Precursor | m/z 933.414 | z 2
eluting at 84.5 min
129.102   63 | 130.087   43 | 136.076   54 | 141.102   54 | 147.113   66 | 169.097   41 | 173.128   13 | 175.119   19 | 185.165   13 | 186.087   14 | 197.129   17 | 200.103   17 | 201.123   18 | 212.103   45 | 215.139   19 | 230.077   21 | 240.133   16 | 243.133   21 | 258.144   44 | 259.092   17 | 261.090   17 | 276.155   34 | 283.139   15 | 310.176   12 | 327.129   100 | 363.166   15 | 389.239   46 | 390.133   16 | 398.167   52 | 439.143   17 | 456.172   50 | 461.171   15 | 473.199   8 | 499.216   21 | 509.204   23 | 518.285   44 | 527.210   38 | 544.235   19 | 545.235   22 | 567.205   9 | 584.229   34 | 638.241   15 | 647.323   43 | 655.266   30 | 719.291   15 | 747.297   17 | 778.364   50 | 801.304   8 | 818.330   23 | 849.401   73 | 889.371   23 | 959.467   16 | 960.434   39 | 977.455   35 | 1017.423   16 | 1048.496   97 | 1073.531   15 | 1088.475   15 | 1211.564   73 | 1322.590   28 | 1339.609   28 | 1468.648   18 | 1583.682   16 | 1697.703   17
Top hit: APNDEQYAQAMEELEK
Probability: 0.99
Next best: none found
Mods: none | Theoretical neutral mass: 1864.8149 Da | Explained intensity: 86% | Precursor neutral mass: 1864.813 Da | Order taken from the database: A1-P2
Annotated peaks: 147.113 = y1; 276.155 = y2; 389.239 = y3; 518.285 = y4; 647.323 = y5; 778.364 = y6; 849.401 = y7; 977.455 = y8; 1048.496 = y9; 1211.564 = y10; 1339.609 = y11; 1468.648 = y12; 1583.682 = y13; 169.097 = b2; 283.139 = b3; 398.167 = b4; 527.210 = b5; 655.266 = b6; 818.330 = b7; 889.371 = b8; 1017.423 = b9; 1088.475 = b10; 129.102 = y1-H2O; 130.087 = y1-NH3; 258.144 = y2-H2O; 960.434 = y8-NH3; 1322.590 = y11-NH3; 509.204 = b5-H2O; 638.241 = b6-NH3; 801.304 = b7-NH3; 141.102 = a2; 499.216 = a5; 200.103 = internal AQ; 212.103 = internal PN; 215.139 = internal EL-CO; 230.077 = internal ND; 243.133 = internal EL; 259.092 = internal EE; 261.090 = internal ME; 327.129 = internal PND; 363.166 = internal QYA; 390.133 = internal MEE; 456.172 = internal PNDE; 461.171 = internal AMEE; 584.229 = internal PNDEQ; 747.297 = internal PNDEQY; 136.076 = Y immonium

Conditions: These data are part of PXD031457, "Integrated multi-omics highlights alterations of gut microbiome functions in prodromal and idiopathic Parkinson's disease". The peptides come from proteins digested with trypsin. Acquired on Q Exactive HF.